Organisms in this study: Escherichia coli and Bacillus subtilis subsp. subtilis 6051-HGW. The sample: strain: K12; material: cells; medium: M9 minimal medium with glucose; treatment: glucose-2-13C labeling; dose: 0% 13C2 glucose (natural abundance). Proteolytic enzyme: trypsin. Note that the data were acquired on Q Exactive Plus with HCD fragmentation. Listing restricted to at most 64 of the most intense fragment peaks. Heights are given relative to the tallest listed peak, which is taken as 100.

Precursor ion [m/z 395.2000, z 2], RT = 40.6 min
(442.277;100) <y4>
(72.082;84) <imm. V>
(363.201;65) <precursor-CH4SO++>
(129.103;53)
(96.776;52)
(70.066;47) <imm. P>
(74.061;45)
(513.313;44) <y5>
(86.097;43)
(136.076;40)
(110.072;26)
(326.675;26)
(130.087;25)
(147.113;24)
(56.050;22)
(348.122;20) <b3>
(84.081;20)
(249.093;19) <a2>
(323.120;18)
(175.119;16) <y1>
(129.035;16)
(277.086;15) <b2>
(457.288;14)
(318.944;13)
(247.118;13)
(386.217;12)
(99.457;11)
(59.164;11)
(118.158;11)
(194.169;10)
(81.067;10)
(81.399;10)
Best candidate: M[Oxidation]EAPAVR
Reliability: probable
Other candidates: none close
Formula: C32H56N10O11S
Theoretical neutral mass: 788.3851 Da
Mass error: +0.5 ppm
Source protein: S-ribosylhomocysteine lyase (luxS, Q8X902)
Taxon: Escherichia coli
Measured neutral mass: 788.385 Da